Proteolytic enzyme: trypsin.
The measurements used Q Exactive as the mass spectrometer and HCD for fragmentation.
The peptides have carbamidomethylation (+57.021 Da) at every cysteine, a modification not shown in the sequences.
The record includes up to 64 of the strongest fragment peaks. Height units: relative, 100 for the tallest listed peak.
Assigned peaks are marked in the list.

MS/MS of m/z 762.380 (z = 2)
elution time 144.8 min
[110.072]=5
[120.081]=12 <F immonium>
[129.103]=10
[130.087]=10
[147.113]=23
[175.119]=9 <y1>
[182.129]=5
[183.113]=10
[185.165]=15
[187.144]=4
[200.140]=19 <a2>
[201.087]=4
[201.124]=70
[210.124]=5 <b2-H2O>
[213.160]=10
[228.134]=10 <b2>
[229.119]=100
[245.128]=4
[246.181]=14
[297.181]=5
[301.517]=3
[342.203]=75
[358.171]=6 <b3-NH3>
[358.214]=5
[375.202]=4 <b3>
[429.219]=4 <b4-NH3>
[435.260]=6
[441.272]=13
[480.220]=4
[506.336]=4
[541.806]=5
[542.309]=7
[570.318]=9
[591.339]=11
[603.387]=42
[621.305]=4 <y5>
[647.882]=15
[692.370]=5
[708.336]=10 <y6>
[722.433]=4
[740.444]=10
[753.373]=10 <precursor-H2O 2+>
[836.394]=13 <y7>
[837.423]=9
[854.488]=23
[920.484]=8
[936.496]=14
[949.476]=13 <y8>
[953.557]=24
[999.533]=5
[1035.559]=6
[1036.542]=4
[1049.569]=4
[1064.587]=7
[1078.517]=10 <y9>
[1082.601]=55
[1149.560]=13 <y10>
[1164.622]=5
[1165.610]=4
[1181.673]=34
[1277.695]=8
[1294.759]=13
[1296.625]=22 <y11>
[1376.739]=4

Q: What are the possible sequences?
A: QVFAELQSSLMDR, 99%
Probably co-isolated: DILVEVNHPFIVK, 2+, precursor 761.94. Ions: y1 147.113, b2 229.119, y2 246.181, b3 342.203, b4 441.272, y4 506.336, b5 570.318, y5 603.387, y6 740.444, y7 854.488, b8 920.484, y8 953.557, y9 1082.601, y10 1181.673, b11 1277.695, y11 1294.759